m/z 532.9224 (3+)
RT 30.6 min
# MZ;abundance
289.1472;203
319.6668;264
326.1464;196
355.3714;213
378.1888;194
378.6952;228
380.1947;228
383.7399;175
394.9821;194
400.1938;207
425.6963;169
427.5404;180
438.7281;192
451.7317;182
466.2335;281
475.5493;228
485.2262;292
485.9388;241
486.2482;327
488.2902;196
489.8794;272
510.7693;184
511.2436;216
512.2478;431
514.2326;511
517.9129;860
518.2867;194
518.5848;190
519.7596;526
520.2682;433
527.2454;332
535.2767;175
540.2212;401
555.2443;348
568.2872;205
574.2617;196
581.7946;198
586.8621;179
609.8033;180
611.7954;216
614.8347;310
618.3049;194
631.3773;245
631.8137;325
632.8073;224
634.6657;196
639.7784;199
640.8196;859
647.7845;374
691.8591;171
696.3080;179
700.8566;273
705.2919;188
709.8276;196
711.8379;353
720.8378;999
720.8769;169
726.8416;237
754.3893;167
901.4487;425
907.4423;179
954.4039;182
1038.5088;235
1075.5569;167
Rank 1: [Carbamidomethyl]-VC[Carbamidomethyl]EIHFHEINNK, probability 80%
Precursor neutral mass: 1595.745 Da
Peak labels: 720.8378 is y11 2+; 640.8196 is y10 2+; 519.7596 is y8 2+; 901.4487 is y7; 540.2212 is int(C[Carbamidomethyl]EIH); 711.8379 is y11-H2O 2+; 555.2443 is b8 2+; 527.2454 is p-NH3 3+; 631.8137 is y10-H2O 2+; 1038.5088 is y8; 380.1947 is int(EIH); 511.2436 is y8-NH3 2+; 611.7954 is b9 2+; 488.2902 is y4; 696.3080 is b5; 535.2767 is int(IHFH); 754.3893 is y6

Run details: The sample analysed here came from Homo sapiens. Sample conditions: strain: FreeStyle 293-F; material: cells; treatment: biotinylated GCGR agonist; dose: 1 µM; time: 10 min. Enzyme used for proteolysis: trypsin.